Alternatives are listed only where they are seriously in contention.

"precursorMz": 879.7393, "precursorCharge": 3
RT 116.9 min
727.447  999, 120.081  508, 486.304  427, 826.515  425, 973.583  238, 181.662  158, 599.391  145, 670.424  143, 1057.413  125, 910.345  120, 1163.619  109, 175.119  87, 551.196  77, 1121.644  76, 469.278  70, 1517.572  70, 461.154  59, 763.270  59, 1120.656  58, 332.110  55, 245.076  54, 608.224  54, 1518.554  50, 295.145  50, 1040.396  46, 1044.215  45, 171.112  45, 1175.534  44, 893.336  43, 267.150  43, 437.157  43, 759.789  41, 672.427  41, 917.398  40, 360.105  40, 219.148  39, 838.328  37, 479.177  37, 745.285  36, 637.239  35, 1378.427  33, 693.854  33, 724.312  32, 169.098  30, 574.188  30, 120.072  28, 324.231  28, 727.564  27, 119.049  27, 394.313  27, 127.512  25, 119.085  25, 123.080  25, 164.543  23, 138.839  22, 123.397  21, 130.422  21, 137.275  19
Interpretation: M[+15.9949]TGMNPDFFTDDEFFVGALPTLR - low, 60% / MTGM[+15.9949]NPDFFTDDEFFVGALPTLR - very low, 35%
Positional isomers that this scan does not fully resolve.
Protein's organism: Mycobacterium tuberculosis | Observed mass: 2636.196 Da
Assignments for the leading candidate:
y_7 727.45
F immonium 120.08
y_4 486.30
y_8 826.52
y_9 973.58
y_5 599.39
y_6 670.42
b_9 1057.41
b_8 910.35
y_1 175.12
b_5 551.20
y_4-NH3 469.28
internal TDDE 461.15
b_7 763.27
y_10 1120.66
internal TDD 332.11
internal DE 245.08
internal FF 295.15
internal FF-CO 267.15
b_4 437.16
internal DDE 360.11
internal FTDD 479.18

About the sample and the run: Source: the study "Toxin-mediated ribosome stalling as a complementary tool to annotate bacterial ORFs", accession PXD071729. The sample was sourced from Mycobacterium tuberculosis H37Rv. The proteins were cleaved with trypsin. Instrument | Orbitrap Eclipse.